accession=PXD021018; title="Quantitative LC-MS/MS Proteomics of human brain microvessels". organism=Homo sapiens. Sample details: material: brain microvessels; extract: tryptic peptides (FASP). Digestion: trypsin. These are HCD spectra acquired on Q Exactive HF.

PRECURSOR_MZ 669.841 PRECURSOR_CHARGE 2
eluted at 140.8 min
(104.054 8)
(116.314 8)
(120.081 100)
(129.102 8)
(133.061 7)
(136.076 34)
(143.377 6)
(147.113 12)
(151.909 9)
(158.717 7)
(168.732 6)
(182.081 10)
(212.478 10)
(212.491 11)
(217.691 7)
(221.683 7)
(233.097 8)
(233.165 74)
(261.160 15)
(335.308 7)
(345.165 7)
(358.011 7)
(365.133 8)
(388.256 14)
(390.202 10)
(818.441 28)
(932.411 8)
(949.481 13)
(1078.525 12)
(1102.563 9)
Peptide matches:
1. FLEMFGPEGALK (confidence 0.90)
Mods: none | Elemental formula: C63H95N13O17S | Calculated monoisotopic mass: 1337.6690 Da | Cleavages seen: 5 of 11 | Measured neutral mass: 1337.667 Da | Order not fixed by the main ion series: F1-L2, F5-E8, G9-L11
Marked peaks:
- 104.054: imm M
- 120.081: imm F
- 129.102: y(1)-H2O
- 147.113: y(1)
- 233.165: a(2)
- 261.160: b(2)
- 388.256: y(4)
- 390.202: b(3)
- 818.441: y(8)
- 949.481: y(9)
- 1078.525: y(10)